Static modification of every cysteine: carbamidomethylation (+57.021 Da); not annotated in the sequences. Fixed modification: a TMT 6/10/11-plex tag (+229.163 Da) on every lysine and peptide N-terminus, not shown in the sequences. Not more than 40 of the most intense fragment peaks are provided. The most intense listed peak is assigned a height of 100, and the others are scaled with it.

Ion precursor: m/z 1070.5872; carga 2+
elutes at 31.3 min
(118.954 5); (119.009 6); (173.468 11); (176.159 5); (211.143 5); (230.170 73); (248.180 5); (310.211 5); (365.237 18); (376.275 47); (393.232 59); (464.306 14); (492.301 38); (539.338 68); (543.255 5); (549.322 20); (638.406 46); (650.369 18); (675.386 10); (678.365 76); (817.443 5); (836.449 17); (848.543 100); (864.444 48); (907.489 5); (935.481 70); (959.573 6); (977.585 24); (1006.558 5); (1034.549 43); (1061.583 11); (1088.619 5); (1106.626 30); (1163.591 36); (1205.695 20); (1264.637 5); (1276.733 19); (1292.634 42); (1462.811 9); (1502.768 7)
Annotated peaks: 211.14: internal PI, 230.17: cleaved tag, 310.21: internal PIV, 365.24: a1, 376.28: y1, 393.23: b1, 464.31: a2, 492.30: b2, 539.34: y2, 549.32: b3, 638.41: y3, 650.37: a4, 678.37: b4, 836.45: a5, 848.54: y5, 864.44: b5, 907.49: a6, 935.48: b6, 959.57: y6-18, 977.59: y6, 1006.56: a7, 1034.55: b7, 1061.58: precursor-18(2+), 1088.62: y7-18, 1106.63: y7, 1163.59: b8, 1205.70: y8, 1264.64: a9, 1276.73: y9, 1292.63: b9, 1462.81: y10, 1502.77: b11
Putative IDs:
#1 YVGEWAVEEPIVYK | very strong
Precursor error: -2.8 ppm
Share of listed intensity explained: 95%
Bonds covered: 12 of 13
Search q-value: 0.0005
Protein match: Calnexin-like protein (CTHT_0053590, G0SBH4)
Residues: 92-105
Neutral mass: 2139.160 Da

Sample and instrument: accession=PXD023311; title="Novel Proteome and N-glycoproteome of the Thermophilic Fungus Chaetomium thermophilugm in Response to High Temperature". The sample under study is from Thermochaetoides thermophila. Experimental condition: strain: CGMCC 3.17990; material: mycelium; medium: CCM medium; time: 3 days growth; temperature: 30, 50 and 55 °C mixed in one TMT set; fraction: 16. Cleavage enzyme: trypsin. Fragmentation was carried out by HCD, with Q Exactive Plus as the instrument.